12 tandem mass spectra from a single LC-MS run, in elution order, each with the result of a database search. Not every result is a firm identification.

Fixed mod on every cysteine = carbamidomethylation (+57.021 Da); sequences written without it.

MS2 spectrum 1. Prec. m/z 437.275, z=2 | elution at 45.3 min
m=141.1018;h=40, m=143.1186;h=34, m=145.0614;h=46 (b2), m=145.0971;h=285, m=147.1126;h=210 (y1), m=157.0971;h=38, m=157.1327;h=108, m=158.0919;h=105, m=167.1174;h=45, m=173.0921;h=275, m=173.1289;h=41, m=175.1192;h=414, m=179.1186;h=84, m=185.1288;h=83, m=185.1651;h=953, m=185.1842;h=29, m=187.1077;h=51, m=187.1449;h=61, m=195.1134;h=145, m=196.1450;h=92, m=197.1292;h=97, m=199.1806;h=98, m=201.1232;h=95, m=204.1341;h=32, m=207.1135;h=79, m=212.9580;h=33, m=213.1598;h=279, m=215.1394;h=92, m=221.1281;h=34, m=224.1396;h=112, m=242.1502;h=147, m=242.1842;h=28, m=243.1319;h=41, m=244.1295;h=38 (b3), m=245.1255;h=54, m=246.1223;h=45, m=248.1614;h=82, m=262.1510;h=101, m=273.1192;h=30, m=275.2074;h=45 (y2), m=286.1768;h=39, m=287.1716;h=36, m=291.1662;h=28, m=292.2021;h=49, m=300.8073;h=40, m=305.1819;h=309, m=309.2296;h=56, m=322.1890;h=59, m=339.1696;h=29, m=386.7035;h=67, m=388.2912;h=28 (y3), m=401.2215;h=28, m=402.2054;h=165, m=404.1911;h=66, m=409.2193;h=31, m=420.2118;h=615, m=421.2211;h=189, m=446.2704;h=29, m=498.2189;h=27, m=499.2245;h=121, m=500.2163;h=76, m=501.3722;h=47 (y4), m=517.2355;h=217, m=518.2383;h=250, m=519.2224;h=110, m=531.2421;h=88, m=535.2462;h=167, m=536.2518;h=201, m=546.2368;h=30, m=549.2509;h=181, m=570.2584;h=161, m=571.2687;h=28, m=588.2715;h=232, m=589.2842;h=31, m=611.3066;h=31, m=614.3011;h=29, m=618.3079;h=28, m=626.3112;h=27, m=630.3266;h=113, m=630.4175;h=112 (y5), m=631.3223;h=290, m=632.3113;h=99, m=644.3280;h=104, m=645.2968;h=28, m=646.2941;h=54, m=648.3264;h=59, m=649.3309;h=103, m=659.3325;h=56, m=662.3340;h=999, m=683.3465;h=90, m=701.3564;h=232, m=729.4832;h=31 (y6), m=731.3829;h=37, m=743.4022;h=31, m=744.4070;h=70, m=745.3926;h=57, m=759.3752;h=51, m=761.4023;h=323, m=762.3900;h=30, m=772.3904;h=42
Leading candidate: SGVELLKK
Probability: 0.90
Mods: none; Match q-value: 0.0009; Source protein: Sulfotransferase 1B1 (Sult1b1, P52847); Precursor neutral mass: 872.535 Da; Residues whose order the peaks leave open: S1-G2

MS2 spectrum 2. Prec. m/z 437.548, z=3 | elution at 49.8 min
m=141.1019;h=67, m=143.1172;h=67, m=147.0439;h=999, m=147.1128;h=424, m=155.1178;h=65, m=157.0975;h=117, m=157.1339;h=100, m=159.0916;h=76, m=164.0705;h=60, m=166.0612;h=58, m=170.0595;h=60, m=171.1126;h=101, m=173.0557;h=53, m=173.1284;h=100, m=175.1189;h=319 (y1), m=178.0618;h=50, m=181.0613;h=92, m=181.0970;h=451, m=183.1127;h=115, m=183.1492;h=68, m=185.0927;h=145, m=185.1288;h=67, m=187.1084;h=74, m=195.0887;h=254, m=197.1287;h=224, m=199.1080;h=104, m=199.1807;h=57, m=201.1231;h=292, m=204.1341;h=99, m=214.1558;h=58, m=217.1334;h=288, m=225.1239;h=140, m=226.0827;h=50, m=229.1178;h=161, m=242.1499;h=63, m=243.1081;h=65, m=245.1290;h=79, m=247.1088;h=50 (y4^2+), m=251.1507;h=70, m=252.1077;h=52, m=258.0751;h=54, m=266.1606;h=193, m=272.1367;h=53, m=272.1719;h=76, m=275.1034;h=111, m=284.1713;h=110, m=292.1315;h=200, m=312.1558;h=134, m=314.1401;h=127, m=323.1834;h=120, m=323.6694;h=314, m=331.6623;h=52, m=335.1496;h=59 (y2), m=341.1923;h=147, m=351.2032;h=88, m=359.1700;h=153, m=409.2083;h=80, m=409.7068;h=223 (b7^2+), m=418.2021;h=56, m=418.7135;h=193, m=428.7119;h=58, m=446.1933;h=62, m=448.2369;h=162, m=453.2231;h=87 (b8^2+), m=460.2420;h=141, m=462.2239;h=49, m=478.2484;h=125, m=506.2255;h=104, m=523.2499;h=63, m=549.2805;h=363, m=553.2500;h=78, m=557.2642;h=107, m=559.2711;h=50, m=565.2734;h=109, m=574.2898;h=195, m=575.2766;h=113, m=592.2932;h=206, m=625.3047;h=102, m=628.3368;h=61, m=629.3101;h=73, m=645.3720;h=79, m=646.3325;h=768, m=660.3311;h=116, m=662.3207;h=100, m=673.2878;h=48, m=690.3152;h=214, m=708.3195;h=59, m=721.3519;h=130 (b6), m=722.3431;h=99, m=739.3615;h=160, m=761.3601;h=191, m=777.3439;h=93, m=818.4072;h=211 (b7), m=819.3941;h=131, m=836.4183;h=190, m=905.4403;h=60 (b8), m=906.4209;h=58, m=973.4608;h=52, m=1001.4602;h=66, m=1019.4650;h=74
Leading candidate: QTEHPKPSACR
Probability: 0.40
Precursor neutral mass: 1309.622 Da

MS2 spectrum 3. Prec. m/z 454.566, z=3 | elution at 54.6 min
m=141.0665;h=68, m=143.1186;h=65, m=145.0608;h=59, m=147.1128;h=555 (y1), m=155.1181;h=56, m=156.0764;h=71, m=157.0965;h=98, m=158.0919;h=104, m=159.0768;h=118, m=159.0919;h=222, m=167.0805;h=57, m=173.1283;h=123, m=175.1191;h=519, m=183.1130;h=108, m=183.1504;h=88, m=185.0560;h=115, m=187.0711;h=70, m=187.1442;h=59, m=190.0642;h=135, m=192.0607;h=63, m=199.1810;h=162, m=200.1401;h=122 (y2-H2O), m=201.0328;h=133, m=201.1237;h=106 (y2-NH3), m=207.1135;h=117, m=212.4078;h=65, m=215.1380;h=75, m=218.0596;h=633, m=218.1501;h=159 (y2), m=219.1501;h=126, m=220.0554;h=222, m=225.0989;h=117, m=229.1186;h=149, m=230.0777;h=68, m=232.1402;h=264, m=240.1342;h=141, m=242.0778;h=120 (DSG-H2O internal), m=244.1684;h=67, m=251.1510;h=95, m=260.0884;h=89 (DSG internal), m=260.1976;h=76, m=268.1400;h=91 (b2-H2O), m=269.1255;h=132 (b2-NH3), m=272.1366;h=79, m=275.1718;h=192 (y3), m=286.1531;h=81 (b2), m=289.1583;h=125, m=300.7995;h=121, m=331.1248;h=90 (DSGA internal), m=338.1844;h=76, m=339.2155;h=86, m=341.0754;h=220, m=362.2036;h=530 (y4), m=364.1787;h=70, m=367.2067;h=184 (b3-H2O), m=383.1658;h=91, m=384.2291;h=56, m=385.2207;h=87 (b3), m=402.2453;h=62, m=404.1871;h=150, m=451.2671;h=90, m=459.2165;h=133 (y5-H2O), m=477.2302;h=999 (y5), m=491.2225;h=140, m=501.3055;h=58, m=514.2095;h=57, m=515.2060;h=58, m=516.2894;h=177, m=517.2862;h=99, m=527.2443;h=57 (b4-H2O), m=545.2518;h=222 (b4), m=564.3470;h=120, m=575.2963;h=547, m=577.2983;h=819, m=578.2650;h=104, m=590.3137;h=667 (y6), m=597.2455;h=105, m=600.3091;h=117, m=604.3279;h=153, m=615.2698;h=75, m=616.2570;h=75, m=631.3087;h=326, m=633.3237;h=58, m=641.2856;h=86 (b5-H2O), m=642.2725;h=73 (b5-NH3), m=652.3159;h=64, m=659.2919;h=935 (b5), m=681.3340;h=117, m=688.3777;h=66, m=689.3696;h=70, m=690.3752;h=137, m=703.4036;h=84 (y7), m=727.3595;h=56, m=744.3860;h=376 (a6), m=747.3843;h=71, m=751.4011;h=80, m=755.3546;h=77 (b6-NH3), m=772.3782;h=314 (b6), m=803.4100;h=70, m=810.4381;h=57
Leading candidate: ERVCNLIDSGAK
Probability: 0.99
Mods: only the fixed ones; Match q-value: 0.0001; Source protein: Methylmalonate-semialdehyde/malonate-semialdehyde dehydrogenase [acylating], mitochondrial (Aldh6a1, Q02253); Precursor neutral mass: 1360.676 Da; Residues whose order the peaks leave open: E1-R2

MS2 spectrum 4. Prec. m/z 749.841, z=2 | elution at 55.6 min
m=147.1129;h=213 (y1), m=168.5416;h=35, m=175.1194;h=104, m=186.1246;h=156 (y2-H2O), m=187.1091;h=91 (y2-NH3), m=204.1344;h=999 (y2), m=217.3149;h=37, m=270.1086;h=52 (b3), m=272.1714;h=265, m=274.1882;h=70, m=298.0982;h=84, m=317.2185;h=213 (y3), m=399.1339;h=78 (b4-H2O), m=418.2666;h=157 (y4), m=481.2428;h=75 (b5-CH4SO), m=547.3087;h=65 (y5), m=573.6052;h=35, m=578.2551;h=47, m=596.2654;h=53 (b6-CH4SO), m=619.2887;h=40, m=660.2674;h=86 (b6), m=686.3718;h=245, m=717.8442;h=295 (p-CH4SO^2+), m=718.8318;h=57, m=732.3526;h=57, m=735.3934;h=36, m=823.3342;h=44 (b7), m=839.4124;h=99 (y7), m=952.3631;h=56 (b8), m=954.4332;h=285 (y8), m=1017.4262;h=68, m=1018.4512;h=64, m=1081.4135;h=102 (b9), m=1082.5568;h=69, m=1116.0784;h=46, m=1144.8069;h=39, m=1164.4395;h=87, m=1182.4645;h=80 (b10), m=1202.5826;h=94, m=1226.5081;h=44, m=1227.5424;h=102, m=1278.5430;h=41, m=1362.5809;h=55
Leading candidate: (-17.03)-QASM(+15.99)KDYEETIGK
Probability: 0.99
Mods: cyclisation to pyroglutamate on the N-terminus and oxidation on M4; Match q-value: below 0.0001; Source protein: Alpha-aminoadipic semialdehyde dehydrogenase (Aldh7a1, Q64057); Precursor neutral mass: 1497.667 Da; Residues whose order the peaks leave open: Q1-S3, M4-K5

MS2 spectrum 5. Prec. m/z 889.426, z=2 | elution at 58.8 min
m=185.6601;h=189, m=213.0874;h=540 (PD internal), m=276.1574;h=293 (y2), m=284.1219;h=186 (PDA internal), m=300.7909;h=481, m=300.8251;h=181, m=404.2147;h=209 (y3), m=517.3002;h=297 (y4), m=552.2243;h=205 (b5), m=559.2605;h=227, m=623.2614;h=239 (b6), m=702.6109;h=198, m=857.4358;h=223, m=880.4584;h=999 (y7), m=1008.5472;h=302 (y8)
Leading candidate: (-17.03)-QDLPDAM(+15.99)KPHEIQEK
Probability: 0.99
Mods: cyclisation to pyroglutamate on the N-terminus and oxidation on M7; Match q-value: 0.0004; Source protein: ADP-ribosylation factor 6 (Arf6, P62332); Precursor neutral mass: 1776.837 Da; Residues whose order the peaks leave open: Q1-D5, P9-E11, E14-K15

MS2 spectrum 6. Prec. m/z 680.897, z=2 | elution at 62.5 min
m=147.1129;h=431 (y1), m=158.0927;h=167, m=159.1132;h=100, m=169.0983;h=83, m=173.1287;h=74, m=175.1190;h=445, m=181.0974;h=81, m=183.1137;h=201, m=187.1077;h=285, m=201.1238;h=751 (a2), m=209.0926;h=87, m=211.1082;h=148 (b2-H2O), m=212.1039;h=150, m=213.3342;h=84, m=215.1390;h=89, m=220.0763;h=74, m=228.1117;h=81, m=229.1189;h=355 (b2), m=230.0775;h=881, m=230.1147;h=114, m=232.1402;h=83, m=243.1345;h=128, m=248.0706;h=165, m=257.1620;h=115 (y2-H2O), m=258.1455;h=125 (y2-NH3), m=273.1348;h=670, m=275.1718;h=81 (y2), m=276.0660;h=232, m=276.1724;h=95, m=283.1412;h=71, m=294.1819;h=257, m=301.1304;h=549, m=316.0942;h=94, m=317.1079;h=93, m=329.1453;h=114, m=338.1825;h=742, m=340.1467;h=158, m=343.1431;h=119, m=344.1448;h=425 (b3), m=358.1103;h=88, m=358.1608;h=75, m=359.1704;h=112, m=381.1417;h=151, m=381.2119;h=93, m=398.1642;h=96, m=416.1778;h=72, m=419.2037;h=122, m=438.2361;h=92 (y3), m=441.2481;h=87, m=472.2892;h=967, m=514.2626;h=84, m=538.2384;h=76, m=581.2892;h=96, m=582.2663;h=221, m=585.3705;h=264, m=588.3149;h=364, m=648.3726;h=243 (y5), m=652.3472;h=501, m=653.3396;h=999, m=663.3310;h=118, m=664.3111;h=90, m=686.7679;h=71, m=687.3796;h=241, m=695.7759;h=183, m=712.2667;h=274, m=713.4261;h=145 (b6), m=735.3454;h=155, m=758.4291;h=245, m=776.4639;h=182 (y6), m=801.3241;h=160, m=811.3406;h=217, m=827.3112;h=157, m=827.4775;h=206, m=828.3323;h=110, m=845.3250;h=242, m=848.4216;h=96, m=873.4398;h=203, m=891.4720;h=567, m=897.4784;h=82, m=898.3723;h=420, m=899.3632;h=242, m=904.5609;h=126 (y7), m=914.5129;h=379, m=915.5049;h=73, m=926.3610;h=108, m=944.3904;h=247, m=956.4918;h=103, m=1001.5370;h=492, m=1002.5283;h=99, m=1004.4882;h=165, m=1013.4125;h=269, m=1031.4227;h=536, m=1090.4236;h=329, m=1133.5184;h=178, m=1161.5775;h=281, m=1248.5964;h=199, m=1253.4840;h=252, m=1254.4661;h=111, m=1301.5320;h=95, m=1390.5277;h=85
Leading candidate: DLDLKKPIYQK
Probability: 0.90
Mods: none; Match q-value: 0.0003; Source protein: S-adenosylmethionine synthase isoform type-1 (Mat1a, P13444); Precursor neutral mass: 1359.779 Da; Residues whose order the peaks leave open: D1-L2, P7-I8

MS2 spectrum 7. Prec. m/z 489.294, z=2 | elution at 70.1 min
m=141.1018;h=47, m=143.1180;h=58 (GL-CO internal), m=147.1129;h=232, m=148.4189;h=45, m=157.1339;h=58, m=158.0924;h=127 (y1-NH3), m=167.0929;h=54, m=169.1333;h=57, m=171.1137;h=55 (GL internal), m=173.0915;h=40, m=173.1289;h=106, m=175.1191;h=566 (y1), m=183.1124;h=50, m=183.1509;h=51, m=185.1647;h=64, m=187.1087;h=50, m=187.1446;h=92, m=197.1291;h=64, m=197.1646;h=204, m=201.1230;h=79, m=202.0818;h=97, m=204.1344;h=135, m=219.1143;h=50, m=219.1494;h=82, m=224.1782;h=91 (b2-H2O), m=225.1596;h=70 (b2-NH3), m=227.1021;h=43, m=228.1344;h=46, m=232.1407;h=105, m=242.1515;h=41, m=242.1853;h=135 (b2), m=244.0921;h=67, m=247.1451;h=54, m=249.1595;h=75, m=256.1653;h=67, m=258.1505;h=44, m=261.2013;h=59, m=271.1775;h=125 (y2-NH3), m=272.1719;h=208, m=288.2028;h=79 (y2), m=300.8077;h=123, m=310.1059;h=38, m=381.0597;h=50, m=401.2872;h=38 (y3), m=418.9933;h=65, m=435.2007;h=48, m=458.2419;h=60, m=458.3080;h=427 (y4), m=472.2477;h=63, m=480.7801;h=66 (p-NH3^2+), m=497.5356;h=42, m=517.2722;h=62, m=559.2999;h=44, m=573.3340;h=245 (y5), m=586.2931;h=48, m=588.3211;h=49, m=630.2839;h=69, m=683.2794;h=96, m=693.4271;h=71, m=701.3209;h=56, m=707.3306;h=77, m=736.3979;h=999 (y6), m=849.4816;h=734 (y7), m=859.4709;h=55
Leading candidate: KLYDGLLR
Probability: 0.99
Mods: none; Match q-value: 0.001; Source protein: Glycogen [starch] synthase, liver (Gys2, P17625); Precursor neutral mass: 976.573 Da; Residues whose order the peaks leave open: none

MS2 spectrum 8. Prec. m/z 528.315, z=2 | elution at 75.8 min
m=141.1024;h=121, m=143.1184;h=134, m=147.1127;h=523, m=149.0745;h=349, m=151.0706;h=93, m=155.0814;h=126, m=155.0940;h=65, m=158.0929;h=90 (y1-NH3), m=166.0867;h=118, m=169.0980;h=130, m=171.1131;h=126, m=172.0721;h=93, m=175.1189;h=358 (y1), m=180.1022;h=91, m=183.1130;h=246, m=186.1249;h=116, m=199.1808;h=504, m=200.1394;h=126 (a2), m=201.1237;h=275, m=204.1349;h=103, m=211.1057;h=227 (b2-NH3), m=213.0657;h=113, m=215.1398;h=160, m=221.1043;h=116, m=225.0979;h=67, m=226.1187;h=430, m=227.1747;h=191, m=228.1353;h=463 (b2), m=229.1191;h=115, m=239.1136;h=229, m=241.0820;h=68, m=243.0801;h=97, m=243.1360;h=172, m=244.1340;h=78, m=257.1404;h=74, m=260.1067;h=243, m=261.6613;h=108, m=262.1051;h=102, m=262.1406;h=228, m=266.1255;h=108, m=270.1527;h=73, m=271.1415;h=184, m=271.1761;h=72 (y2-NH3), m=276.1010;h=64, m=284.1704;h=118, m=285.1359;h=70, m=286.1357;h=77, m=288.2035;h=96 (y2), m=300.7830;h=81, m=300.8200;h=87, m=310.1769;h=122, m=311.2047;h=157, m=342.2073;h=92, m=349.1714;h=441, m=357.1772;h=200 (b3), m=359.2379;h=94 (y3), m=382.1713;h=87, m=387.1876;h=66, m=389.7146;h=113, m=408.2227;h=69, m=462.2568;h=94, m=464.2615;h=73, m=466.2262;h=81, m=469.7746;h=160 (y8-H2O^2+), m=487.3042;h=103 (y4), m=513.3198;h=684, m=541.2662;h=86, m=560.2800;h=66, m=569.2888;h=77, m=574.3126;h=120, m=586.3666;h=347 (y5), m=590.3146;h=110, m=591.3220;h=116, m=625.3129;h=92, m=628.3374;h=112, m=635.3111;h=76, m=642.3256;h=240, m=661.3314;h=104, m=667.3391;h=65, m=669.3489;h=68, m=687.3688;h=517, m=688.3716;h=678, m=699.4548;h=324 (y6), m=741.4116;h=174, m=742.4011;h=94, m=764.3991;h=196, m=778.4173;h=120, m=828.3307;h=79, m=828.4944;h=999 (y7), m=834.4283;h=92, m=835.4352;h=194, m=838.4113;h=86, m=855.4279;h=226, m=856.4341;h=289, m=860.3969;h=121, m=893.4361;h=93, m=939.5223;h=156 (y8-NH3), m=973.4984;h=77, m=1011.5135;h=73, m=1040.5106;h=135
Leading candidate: VQEIVQALR
Probability: 0.99
Mods: none; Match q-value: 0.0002; Source protein: Valine--tRNA ligase, mitochondrial (Vars2, Q6MG21); Precursor neutral mass: 1054.615 Da; Residues whose order the peaks leave open: V1-Q2

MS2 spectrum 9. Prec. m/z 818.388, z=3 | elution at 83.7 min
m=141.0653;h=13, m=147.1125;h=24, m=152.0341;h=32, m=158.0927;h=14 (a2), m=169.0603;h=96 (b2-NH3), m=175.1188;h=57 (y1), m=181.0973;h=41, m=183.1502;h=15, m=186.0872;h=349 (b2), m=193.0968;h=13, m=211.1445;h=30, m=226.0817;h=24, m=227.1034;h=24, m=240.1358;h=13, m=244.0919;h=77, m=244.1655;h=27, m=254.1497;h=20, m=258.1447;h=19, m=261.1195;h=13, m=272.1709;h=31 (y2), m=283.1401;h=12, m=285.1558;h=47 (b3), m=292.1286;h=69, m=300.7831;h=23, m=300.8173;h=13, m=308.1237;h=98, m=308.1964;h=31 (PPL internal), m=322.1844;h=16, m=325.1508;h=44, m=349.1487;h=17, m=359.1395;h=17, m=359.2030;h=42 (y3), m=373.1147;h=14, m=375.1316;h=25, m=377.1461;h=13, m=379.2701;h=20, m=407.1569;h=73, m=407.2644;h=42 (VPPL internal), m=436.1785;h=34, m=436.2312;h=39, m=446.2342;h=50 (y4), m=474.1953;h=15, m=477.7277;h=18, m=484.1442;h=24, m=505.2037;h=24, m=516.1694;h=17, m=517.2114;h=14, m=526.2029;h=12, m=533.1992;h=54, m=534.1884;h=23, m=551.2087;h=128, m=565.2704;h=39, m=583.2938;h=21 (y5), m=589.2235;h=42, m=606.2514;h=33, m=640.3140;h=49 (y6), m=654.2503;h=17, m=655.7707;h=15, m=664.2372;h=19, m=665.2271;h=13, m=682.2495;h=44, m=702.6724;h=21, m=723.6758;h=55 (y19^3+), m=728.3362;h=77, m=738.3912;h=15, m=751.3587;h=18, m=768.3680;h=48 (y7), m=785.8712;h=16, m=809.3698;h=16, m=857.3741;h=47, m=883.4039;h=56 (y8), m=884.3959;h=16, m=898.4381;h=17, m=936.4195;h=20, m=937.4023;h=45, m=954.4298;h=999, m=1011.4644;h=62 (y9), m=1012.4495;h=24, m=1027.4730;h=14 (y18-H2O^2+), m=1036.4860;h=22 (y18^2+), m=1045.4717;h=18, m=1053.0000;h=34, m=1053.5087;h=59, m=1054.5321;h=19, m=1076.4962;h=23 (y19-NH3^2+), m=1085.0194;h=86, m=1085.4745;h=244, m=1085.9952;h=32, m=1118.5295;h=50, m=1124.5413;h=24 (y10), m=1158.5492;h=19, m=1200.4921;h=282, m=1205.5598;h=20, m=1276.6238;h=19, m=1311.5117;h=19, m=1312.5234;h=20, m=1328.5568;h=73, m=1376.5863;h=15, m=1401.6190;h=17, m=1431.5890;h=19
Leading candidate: GQVPPLVTTECM(+15.99)IQDQGHSSPR
Probability: 0.99
Mods: oxidation on M12; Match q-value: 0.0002; Precursor neutral mass: 2452.142 Da; Residues whose order the peaks leave open: G1-Q2, P5-M12
Looks chimeric with: SGYQDMPEYENFR [z=2] - b3 308.1237, y2 322.1844, b4 436.1785, y3 436.2312, b5 551.2087, y4 565.2704, b6 682.2495, y5 728.3362, y6 857.3741, y7 954.4298, y8 1085.4745, y9 1200.4921, y10 1328.5568

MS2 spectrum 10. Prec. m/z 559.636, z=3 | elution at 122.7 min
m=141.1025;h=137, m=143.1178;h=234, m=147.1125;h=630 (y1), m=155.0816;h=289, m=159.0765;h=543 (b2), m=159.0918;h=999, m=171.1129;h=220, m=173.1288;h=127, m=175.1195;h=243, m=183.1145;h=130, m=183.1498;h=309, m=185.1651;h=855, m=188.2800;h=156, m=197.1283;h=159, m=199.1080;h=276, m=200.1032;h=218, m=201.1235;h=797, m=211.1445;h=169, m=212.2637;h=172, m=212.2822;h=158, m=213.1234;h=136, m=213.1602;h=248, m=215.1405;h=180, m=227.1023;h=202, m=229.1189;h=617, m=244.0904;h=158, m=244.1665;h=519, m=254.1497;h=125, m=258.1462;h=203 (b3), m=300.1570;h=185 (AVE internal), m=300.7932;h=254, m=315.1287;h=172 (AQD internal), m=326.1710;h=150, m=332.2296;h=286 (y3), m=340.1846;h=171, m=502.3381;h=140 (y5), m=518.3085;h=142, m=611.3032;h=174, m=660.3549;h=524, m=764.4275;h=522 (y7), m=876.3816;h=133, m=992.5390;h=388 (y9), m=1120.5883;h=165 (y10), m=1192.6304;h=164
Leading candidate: SAVEVAQDIFDAVGKK
Probability: 0.99
Mods: none; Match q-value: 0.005; Source protein: Dehydrogenase/reductase SDR family member 7B (Dhrs7b, Q5RJY4); Precursor neutral mass: 1675.886 Da; Residues whose order the peaks leave open: S1-A2, E4-A6, D8-I9, F10-D11, A12-V13, G14-K15

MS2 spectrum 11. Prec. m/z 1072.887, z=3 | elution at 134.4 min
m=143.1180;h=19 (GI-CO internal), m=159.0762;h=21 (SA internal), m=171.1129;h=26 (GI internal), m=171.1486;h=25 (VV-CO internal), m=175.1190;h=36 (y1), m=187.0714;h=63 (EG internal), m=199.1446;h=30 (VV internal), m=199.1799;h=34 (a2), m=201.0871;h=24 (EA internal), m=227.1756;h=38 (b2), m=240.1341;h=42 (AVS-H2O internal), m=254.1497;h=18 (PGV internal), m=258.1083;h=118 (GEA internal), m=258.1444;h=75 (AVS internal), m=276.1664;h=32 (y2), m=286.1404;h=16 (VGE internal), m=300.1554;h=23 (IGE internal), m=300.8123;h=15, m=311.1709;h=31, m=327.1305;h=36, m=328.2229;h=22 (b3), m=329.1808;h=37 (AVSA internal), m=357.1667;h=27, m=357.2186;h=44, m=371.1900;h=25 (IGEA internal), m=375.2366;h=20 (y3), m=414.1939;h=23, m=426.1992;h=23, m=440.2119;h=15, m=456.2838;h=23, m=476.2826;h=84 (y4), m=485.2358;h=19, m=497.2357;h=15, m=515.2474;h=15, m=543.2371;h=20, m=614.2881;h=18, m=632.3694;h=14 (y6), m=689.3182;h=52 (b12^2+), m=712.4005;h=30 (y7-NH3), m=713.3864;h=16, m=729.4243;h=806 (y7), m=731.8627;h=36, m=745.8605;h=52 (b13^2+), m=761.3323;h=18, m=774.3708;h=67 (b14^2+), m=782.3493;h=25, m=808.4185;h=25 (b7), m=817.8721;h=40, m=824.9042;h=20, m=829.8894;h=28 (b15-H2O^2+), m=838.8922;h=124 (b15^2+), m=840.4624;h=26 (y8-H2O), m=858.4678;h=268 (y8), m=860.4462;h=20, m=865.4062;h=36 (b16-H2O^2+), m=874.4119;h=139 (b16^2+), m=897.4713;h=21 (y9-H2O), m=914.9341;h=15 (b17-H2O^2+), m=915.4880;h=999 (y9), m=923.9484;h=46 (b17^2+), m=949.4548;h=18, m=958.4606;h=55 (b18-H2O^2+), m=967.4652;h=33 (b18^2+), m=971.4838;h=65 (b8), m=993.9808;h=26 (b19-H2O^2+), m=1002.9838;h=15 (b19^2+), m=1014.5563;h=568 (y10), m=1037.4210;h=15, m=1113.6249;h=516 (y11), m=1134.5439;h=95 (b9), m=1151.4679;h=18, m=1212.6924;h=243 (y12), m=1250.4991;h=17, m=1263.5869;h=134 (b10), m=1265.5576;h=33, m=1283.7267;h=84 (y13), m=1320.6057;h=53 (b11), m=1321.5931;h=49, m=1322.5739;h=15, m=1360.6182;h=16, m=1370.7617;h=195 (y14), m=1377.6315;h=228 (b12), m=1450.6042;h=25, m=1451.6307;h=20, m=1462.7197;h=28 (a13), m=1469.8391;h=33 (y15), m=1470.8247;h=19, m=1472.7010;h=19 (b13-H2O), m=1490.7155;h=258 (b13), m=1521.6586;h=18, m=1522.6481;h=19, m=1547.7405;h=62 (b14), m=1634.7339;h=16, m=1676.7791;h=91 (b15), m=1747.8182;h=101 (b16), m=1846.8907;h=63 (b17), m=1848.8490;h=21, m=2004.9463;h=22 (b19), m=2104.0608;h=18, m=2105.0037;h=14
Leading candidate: ILTVEDHYYEGGIGEAVSAVVVGEPGVTVTR
Probability: 0.99
Mods: none; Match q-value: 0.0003; Source protein: Transketolase (Tkt, P50137); Precursor neutral mass: 3215.639 Da; Residues whose order the peaks leave open: V4-H7, G26-V27

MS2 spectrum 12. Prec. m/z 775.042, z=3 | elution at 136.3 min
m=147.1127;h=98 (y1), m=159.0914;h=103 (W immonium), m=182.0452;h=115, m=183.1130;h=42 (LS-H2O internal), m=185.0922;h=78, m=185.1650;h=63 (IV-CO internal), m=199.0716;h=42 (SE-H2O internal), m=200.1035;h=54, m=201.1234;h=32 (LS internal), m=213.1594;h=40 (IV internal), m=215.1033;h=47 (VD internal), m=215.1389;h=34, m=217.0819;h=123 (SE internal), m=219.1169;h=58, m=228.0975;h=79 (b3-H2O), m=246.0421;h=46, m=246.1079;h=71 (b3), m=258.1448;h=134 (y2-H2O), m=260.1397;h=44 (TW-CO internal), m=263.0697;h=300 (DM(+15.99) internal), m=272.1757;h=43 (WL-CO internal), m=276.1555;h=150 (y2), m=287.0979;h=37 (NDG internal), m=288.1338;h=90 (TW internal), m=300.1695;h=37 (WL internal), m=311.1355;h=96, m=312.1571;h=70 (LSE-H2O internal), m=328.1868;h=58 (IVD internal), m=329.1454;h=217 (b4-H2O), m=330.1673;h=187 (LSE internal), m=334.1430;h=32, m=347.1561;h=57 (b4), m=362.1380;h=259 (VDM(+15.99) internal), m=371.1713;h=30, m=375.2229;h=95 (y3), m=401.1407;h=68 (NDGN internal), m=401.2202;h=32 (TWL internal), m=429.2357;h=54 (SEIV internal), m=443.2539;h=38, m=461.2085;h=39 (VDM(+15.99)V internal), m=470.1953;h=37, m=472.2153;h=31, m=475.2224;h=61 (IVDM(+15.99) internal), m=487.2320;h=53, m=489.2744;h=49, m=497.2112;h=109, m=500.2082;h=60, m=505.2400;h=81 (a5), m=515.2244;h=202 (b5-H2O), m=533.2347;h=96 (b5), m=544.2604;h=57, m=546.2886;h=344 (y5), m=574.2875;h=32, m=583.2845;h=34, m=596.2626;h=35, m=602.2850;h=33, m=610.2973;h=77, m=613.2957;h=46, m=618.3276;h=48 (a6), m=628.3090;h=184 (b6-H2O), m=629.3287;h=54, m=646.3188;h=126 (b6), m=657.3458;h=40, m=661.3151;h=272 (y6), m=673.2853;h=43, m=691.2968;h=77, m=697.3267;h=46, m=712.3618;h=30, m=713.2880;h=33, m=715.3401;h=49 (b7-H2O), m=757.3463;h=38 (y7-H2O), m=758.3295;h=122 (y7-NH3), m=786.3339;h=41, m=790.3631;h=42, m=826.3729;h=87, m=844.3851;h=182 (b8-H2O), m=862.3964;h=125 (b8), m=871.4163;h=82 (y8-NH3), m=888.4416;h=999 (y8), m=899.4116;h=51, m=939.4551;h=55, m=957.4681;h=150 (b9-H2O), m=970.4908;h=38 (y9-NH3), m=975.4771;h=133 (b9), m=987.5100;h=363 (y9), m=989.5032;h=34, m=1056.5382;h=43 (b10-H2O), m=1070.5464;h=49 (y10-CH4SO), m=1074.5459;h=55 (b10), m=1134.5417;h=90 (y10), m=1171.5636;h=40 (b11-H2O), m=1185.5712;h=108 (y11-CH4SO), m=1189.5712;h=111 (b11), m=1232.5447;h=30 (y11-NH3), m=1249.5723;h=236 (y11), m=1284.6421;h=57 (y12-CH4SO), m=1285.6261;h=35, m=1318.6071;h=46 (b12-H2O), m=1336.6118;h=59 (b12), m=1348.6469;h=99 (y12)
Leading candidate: SGTTWLSEIVDM(+15.99)VLNDGNVEK
Probability: 0.99
Mods: oxidation on M12; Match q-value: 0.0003; Source protein: Sulfotransferase 1B1 (Sult1b1, P52847); Precursor neutral mass: 2322.104 Da; Residues whose order the peaks leave open: S1-T3, S7-E8, L14-N15, G17-N18

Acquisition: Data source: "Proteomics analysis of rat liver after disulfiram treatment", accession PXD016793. The sample under study is from Rattus norvegicus. Sample conditions: strain: Sprague-Dawley; material: liver; treatment: none (standard diet alone); dose: 0 mg/kg body weight; medium: standard diet; time: 12 weeks. Protease: trypsin. Spectra were acquired by HCD fragmentation; the instrument was Q Exactive.